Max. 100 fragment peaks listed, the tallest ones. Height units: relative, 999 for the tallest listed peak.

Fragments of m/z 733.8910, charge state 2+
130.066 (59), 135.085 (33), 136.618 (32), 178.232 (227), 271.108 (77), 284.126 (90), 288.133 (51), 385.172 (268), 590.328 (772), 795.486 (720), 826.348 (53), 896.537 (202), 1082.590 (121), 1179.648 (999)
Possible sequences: {"WTPGETPAQVRPK": "90%"}
Mass error: -0.2 ppm
Intensity explained: 87%
Backbone bonds with an ion: 4 of 12
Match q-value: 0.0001
Protein: Titin isoform X1 (LOC113495447, A0A7E5VNR1)
Residues: 3587-3599
Neutral mass: 1465.767 Da
Residues whose order the peaks leave open: W1-T2, G4-E5, P7-K13
Ion assignments:
* 284.126 = internal PGE
* 288.133 = b2
* 385.172 = internal TPGE
* 590.328 = y11++
* 795.486 = y7
* 896.537 = y8
* 1082.590 = y10
* 1179.648 = y11

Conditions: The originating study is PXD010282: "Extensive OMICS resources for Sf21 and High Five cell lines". Organisms in this study: Spodoptera frugiperda and Trichoplusia ni. Sample conditions: strain: High Five; material: cells; extract: tryptic peptides, high pH reversed-phase prefractionated; method: MaxQuant Andromeda peak list, HCD FTMS. Digestion was done with trypsin. Fragment peaks have been charge-reduced to 1+ wherever their charge could be determined.